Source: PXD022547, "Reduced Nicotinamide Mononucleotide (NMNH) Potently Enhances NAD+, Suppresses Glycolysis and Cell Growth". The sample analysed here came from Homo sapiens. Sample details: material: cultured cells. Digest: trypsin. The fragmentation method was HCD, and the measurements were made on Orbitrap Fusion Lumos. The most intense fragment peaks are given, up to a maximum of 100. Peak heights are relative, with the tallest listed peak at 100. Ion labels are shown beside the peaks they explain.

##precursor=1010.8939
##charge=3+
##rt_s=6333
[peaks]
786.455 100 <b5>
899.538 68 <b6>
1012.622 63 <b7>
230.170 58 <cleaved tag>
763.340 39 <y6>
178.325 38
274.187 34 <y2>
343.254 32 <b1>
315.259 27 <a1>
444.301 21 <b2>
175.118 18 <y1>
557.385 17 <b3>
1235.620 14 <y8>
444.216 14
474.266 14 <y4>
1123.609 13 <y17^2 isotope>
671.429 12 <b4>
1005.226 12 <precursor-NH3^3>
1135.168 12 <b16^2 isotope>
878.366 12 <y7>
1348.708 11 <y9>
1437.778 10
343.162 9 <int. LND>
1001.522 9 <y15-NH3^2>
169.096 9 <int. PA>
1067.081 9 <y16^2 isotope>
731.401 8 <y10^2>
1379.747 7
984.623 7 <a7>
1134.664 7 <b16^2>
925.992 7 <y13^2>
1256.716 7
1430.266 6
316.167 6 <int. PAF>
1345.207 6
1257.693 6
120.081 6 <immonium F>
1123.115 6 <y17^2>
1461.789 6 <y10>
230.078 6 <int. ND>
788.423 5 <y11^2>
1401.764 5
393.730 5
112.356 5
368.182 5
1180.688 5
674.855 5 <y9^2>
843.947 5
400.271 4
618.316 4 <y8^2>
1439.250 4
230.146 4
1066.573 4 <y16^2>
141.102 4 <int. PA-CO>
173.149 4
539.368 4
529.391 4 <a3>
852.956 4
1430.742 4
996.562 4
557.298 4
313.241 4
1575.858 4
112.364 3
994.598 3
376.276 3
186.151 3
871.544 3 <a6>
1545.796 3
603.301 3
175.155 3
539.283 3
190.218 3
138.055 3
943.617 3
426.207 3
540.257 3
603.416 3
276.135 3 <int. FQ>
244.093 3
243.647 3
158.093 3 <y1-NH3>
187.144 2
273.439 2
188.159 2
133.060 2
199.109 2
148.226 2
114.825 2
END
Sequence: (tmt)-ITLNDLIPAFQNLLK(tmt)DC(cam)EAEVR
Conf.: confident
Modified residues: a TMT 6/10/11-plex tag on the N-terminus, a TMT 6/10/11-plex tag on K15 and carbamidomethylation on C17; Share of listed intensity explained: 75%; Bond coverage: 17 of 21; Species: Homo sapiens